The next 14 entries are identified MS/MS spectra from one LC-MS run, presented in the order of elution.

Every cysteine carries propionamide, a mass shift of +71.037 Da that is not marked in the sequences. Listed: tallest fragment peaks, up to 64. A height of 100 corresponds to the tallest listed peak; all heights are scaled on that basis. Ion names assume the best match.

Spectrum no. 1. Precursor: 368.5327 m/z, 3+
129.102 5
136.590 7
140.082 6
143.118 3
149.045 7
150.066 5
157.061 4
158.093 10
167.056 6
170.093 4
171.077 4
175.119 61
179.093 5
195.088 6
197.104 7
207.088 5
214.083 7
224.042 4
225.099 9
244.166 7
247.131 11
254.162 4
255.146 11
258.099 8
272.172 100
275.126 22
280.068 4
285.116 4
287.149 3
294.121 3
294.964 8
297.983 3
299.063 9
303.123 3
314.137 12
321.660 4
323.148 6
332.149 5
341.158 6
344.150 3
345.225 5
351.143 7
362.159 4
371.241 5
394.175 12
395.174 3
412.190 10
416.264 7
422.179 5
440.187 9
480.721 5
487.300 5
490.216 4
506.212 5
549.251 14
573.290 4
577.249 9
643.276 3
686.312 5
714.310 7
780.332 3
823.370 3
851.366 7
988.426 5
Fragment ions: 244.17: y2+ +PK | 195.09: b2+ +HG | 332.15: b3+ +H | 573.29: b5+ +LQ | 287.15: b5++ | 129.10: y1-H2O+ | 314.14: b3-H2O+
Candidate: HGHLQCLPK (good, 85%)

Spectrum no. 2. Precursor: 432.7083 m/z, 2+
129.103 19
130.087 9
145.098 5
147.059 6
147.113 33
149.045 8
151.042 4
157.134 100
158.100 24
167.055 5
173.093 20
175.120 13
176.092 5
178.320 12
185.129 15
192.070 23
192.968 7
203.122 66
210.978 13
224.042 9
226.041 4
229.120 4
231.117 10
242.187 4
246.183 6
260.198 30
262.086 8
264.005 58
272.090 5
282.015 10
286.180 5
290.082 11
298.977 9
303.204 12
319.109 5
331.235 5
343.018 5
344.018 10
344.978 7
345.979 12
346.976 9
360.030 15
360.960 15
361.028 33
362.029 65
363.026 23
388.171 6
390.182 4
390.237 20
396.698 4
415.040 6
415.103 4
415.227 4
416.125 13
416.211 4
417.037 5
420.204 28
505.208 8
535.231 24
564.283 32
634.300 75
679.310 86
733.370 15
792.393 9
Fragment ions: 175.12: y1+ +R | 420.20: y3+ +CA | 535.23: y4+ +D | 634.30: y5+ +V | 733.37: y6+ +V | 231.12: b2+ +MV | 203.12: a2+
Candidate: MVVDCAR (firm, 98%)

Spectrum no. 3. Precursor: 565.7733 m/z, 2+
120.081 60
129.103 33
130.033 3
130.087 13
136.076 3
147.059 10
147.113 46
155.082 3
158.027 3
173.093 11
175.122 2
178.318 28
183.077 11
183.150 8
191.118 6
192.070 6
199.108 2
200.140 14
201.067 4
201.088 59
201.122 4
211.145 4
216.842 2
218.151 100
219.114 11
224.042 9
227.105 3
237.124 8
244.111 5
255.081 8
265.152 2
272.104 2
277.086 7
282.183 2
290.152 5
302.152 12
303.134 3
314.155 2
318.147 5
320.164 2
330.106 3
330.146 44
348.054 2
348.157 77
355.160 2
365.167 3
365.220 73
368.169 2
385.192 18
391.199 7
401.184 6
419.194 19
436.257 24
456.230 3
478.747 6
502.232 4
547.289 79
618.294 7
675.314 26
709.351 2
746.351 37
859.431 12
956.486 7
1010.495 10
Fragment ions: 147.11: y1+ +K | 218.15: y2+ +A | 618.29: y5+ +PEC | 675.31: y6+ +G | 746.35: y7+ +A | 859.43: y8+ +I | 956.49: y9+ +P | 478.75: y9++ | 272.10: b2+ +CP | 385.19: b3+ +I | 456.23: b4+ +A | 129.10: y1-H2O+ | 130.09: y1-NH3+ | 200.14: y2-H2O+ | 201.12: y2-NH3+ | 365.17: y7-NH3++ | 147.06: a1+ | 244.11: a2+ | 282.18: int PIA | 355.16: int AGPE | 436.26: int PIAGP
Candidate: CPIAGPECAK (firm, 99%)

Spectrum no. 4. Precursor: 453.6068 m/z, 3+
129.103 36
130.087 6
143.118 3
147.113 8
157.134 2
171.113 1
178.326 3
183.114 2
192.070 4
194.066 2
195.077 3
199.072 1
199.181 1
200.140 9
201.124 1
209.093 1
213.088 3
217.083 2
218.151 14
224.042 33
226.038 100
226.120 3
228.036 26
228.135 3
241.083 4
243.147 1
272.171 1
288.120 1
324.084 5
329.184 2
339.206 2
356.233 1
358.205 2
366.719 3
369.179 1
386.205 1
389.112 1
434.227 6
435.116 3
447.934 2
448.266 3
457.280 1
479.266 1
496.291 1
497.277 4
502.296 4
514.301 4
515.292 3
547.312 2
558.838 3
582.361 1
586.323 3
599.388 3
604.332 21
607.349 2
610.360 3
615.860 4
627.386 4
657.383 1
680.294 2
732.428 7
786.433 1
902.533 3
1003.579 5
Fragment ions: 147.11: y1+ +K | 218.15: y2+ +A | 434.23: y4+ +SE | 547.31: y5+ +L | 604.33: y6+ +G | 732.43: y7+ +K | 366.72: y7++ | 902.53: y9+ +GI | 1003.58: y10+ +T | 502.30: y10++ | 558.84: y11++ +L | 615.86: y12++ +N | 243.15: b2+ +KN | 356.23: b3+ +L | 457.28: b4+ +T | 514.30: b5+ +G | 627.39: b6+ +I | 129.10: y1-H2O+ | 130.09: y1-NH3+ | 200.14: y2-H2O+ | 201.12: y2-NH3+ | 329.18: y3-H2O+ | 586.32: y6-H2O+ | 358.21: y7-NH3++ | 607.35: y12-NH3++ | 226.12: b2-NH3+ | 339.21: b3-NH3+ | 496.29: b5-H2O+ | 497.28: b5-NH3+ | 610.36: b6-NH3+ | 599.39: a6+ | 447.93: prec-NH3+++ | 288.12: int SEA | 386.21: int NLTG | 448.27: prec-NH3+++ isotope
Candidate: KNLTGIKGLSEAK (firm, 99%)

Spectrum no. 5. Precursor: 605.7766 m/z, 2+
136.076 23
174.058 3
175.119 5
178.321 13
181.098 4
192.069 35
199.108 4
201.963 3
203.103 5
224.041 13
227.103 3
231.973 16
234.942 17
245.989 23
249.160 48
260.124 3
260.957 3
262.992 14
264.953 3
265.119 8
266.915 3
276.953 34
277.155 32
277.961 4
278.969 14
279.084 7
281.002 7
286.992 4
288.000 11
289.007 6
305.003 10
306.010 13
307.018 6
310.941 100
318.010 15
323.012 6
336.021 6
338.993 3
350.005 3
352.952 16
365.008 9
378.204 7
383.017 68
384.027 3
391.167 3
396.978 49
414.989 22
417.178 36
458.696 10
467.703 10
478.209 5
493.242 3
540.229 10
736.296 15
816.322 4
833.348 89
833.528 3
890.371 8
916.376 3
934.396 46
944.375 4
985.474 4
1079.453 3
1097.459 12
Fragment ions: 175.12: y1+ +R | 478.21: y3+ +CE | 736.30: y5+ +EE | 833.35: y6+ +P | 417.18: y6++ | 934.40: y7+ +T | 467.70: y7++ | 1097.46: y8+ +Y | 277.16: b2+ +IY | 378.20: b3+ +T | 816.32: y6-NH3+ | 458.70: y7-H2O++ | 1079.45: y8-H2O+ | 540.23: y8-H2O++ | 249.16: a2+ | 136.08: imm(Y)
Candidate: IYTPEECER (firm, 99%)

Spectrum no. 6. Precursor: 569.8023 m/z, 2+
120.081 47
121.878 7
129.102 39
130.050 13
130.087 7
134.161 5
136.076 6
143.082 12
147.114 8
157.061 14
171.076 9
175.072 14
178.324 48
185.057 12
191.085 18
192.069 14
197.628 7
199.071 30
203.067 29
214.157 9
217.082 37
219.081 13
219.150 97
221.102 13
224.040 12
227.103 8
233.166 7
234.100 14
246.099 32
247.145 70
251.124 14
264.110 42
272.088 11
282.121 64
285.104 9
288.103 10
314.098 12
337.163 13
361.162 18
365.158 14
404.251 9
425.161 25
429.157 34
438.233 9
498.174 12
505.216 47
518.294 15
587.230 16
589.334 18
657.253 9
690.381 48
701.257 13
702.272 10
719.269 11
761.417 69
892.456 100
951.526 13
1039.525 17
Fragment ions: 147.11: y1+ +K | 404.25: y4+ +GTV | 518.29: y5+ +N | 589.33: y6+ +A | 690.38: y7+ +T | 761.42: y8+ +A | 892.46: y9+ +M | 1039.53: y10+ +F | 247.15: b2+ +VF | 129.10: y1-H2O+ | 130.09: y1-NH3+ | 219.15: a2+ | 120.08: imm(F)
Candidate: VFMATANGTVK (firm, 99%)

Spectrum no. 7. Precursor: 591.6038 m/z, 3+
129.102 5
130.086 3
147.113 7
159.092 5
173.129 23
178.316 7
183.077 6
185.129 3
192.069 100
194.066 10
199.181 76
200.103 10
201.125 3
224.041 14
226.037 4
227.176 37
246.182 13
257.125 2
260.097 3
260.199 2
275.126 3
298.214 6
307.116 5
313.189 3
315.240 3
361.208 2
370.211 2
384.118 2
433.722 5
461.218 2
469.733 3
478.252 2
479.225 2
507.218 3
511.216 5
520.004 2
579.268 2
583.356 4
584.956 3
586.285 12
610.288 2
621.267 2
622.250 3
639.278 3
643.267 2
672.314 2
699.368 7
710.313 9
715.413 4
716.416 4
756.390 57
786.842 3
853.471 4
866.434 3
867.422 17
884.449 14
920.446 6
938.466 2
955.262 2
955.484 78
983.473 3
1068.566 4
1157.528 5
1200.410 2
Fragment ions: 147.11: y1+ +K | 260.20: y2+ +L | 983.47: y8+ | 1157.53: y9+ +C | 579.27: y9++ | 672.31: y10++ +W | 786.84: y12++ +DN | 201.13: b2+ +TV | 129.10: y1-H2O+ | 130.09: y1-NH3+ | 173.13: a2+ | 159.09: imm(W)
Candidate: TVDNWCDDHDQILK (good, 90%)

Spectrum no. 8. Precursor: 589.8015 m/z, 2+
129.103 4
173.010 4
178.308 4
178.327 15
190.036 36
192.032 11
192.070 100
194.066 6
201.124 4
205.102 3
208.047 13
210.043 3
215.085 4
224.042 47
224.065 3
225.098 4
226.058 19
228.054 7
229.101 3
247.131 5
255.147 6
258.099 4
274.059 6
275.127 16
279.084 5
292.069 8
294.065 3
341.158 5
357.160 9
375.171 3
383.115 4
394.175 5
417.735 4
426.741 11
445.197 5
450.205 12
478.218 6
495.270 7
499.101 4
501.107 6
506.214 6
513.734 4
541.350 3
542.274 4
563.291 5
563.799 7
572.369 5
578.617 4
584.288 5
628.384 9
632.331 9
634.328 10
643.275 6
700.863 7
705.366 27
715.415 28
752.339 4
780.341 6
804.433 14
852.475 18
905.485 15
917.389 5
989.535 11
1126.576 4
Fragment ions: 450.21: y3+ +CEK | 563.29: y4+ +L | 634.33: y5+ +A | 705.37: y6+ +A | 804.43: y7+ +V | 905.49: y8+ +T | 375.17: b4+ | 129.10: y1-H2O+ | 357.16: b4-H2O+
Candidate: AAMTVAALCEK (good, 90%)

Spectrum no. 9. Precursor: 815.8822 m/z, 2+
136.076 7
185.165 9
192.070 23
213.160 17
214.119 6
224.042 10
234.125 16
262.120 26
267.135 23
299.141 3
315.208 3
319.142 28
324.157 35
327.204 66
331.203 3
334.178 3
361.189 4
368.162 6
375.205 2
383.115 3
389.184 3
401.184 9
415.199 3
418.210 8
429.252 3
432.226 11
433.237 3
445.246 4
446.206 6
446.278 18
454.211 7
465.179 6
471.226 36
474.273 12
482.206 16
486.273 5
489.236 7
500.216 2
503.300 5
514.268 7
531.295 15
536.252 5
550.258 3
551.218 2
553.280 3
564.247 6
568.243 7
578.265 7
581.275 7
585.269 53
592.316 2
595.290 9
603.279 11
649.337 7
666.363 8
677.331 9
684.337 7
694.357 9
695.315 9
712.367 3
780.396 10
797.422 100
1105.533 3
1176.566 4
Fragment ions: 578.27: y4+ | 1105.53: y9+ | 1176.57: y10+ +A | 299.14: a2+ | 136.08: imm(Y)
Candidate: YYQAADDILQTCR (good, 90%)

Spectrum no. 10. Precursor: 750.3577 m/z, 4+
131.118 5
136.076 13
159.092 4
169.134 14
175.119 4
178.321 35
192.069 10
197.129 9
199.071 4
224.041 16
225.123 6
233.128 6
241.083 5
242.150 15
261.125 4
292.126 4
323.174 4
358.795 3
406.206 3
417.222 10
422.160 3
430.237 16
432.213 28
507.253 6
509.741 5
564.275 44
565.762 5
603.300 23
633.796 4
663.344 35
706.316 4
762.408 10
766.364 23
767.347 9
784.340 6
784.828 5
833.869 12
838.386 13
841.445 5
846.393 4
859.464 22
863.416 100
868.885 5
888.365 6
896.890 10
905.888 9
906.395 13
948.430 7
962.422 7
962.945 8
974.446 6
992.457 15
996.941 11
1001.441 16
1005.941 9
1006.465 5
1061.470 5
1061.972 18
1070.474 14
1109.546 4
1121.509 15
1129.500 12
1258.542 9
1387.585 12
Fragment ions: 175.12: y1+ +R | 406.21: y4+ +GSS | 507.25: y5+ +T | 564.28: y6+ +G | 663.34: y7+ +V | 762.41: y8+ +V | 859.46: y9+ +P | 430.24: y9++ | 784.34: b13++ | 833.87: b14++ +V | 905.89: b16++ +SG | 1070.47: b19++ +LSE | 323.17: y7-H2O++ | 896.89: b16-H2O++ | 996.94: b18-H2O++ | 1061.47: b19-H2O++ | 1061.97: b19-NH3++ | 906.40: b16++ isotope
Candidate: GEAHDQEFTIHCQVSGLSEPVVGTGSSR (good, 90%)

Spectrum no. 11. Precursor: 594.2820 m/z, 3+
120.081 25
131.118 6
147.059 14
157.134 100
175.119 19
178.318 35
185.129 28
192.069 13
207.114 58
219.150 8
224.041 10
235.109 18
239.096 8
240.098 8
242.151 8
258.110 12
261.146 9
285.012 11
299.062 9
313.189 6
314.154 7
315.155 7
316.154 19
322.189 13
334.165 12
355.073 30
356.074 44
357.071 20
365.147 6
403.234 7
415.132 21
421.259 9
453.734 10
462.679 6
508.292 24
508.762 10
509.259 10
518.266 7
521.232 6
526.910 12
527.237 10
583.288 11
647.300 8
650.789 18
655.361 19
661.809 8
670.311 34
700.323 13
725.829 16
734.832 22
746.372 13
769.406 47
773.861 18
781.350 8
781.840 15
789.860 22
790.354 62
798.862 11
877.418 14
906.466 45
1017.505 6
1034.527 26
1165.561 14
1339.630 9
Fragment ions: 175.12: y1+ +R | 322.19: y2+ +F | 421.26: y3+ +V | 508.29: y4+ +S | 655.36: y5+ +F | 769.41: y6+ +N | 906.47: y7+ +H | 453.73: y7++ | 1034.53: y8+ +Q | 1165.56: y9+ +M | 583.29: y9++ | 670.31: y10++ +C | 734.83: y11++ +E | 798.86: y12++ +Q | 185.13: b2+ +AL | 313.19: b3+ +Q | 1017.51: y8-NH3+ | 508.76: y8-H2O++ | 725.83: y11-H2O++ | 789.86: y12-H2O++ | 790.35: y12-NH3++ | 157.13: a2+ | 240.10: int QE-H2O | 242.15: int LQ | 258.11: int QE | 527.24: int QHNF | 120.08: imm(F) | 509.26: y8-H2O++ isotope
Candidate: ALQECMQHNFSVFR (firm, 99%)
Probable second peptide in the scan: SFFVGNDHMVEDVER (3+, m/z 594.28): 235.11: b2+ | 403.23: y3+ | 647.30: y5+ | 746.37: y6+ | 877.42: y7+

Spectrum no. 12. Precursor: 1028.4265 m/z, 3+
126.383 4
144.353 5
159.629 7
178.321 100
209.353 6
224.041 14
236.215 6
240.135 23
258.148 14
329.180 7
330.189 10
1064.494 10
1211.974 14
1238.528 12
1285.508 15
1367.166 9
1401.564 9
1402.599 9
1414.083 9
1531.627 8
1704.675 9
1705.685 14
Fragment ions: 1064.49: y9+ | 1238.53: y10+ +C | 1401.56: y11+ +Y | 1704.68: y13+ +CE | 258.15: b3+ +ASV | 329.18: b4+ +A | 240.14: b3-H2O+ | 1705.69: y13+ isotope
Candidate: ASVAWFYEGCGHCEYCNSGNETLCR (good, 90%)

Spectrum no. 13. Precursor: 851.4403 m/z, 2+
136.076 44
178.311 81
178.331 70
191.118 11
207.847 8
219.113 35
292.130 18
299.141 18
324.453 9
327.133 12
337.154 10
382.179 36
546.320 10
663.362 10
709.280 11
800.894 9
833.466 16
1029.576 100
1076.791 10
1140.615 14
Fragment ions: 546.32: y5+ | 833.47: y7+ +LC | 1029.58: y9+ +PV | 219.11: b2+ +AF | 382.18: b3+ +Y | 1140.62: y10-NH3+ | 191.12: a2+ | 292.13: int YQ | 299.14: int YY-CO | 327.13: int YY | 136.08: imm(Y)
Candidate: AFYYQPVLCTVQAK (good, 90%)

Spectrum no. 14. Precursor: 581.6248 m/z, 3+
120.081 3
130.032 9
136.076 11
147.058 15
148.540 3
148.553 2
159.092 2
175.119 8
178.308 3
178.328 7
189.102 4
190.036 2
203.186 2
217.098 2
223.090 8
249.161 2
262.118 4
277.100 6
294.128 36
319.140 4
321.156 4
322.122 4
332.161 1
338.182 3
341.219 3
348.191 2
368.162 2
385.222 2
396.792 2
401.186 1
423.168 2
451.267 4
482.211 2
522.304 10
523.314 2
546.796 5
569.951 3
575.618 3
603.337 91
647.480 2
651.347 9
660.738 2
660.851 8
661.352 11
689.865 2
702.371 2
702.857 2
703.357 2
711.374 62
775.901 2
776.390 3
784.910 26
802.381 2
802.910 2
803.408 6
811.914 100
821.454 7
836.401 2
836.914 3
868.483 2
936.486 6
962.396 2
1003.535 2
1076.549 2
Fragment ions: 175.12: y1+ +R | 338.18: y2+ +Y | 451.27: y3+ +L | 522.30: y4+ +A | 651.35: y5+ +E | 821.45: y7+ +GI | 936.49: y8+ +D | 546.80: y9++ +R | 603.34: y10++ +I | 660.85: y11++ +D | 711.37: y12++ +T | 784.91: y13++ +F | 322.12: b2+ +CF | 423.17: b3+ +T | 321.16: y2-NH3+ | 702.37: y12-H2O++ | 702.86: y12-NH3++ | 775.90: y13-H2O++ | 776.39: y13-NH3++ | 147.06: a1+ | 294.13: a2+ | 575.62: prec-H2O+++ | 348.19: int ALY | 385.22: int DIR | 120.08: imm(F) | 136.08: imm(Y) | 661.35: y11++ isotope | 703.36: y12-NH3++ isotope
Candidate: CFTDIRDGIEALYR (firm, 99%)

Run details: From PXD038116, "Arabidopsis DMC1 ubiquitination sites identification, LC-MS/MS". The study asks how the meiotic recombinase DMC1 of Arabidopsis is ubiquitinated and degraded. Recombinant DMC1 expressed in and purified from E. coli was ubiquitinated in vitro and analysed by LC-MS/MS to map ubiquitinated lysines. Sample details: organism: Arabidopsis thaliana; material: recombinant DMC1 protein purified from Escherichia coli; treatment: in vitro ubiquitination assay. Protease for the digest: trypsin. Mass spectrometer: Orbitrap Fusion Lumos.